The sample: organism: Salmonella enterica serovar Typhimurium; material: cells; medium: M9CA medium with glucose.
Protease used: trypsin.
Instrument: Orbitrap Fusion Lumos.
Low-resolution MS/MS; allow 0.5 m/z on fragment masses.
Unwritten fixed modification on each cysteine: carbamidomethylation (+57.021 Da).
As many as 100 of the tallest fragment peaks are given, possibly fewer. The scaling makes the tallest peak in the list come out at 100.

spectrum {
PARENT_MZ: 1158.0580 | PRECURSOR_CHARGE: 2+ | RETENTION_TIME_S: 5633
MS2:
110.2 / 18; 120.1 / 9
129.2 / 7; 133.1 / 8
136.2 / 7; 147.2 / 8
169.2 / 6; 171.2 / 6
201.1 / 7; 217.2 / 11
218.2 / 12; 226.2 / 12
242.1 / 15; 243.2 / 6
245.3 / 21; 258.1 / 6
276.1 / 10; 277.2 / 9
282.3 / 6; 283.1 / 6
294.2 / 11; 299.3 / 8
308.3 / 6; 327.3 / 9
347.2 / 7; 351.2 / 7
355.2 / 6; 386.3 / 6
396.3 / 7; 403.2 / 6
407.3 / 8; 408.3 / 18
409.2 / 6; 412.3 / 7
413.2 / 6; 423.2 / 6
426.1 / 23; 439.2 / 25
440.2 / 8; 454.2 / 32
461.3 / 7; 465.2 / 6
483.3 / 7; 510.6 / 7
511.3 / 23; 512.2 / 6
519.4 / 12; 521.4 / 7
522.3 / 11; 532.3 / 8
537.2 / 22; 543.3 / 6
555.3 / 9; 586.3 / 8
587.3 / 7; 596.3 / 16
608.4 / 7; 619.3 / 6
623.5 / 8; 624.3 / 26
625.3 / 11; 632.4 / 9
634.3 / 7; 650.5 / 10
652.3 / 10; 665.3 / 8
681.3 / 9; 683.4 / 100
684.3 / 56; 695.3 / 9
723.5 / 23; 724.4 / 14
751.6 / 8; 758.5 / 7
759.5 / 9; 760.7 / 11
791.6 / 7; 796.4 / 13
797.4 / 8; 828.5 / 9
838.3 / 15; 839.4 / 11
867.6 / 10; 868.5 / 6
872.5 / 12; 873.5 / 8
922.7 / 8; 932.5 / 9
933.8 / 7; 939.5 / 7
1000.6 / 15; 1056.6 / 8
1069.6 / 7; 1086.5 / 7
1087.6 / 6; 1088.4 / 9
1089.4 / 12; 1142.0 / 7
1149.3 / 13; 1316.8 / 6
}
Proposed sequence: GCVHGLVDTFSFQALPFYEK (prob. 0.99)
Modified residues: only the fixed ones
Formula: C108H155N25O30S
Theoretical neutral mass: 2314.1092 Da
Error: -3.4 ppm
Explained intensity: 48%
Bond coverage: 15 of 19
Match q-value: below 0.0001
Order not fixed by the main ion series: G1-C2, V3-H4, S11-Q13
Labelled peaks:
110.2 → immonium H
120.1 → immonium F
129.2 → y1-H2O
136.2 → immonium Y
147.2 → y1
218.2 → b2
258.1 → y2-H2O
276.1 → y2
426.1 → a4
439.2 → y3
440.2 → y3 iso1
454.2 → b4
483.3 → a5
511.3 → b5
512.2 → b5 iso1
586.3 → y4
596.3 → a6
624.3 → b6
625.3 → b6 iso1
665.3 → y5-H2O
683.4 → y5
684.3 → y5 iso1
723.5 → b7
724.4 → b7 iso1
796.4 → y6
797.4 → y6 iso1
838.3 → b8
867.6 → y7
868.5 → y7 iso1
939.5 → b9
1086.5 → b10
1087.6 → b10 iso1
1149.3 → precursor-H2O(2+)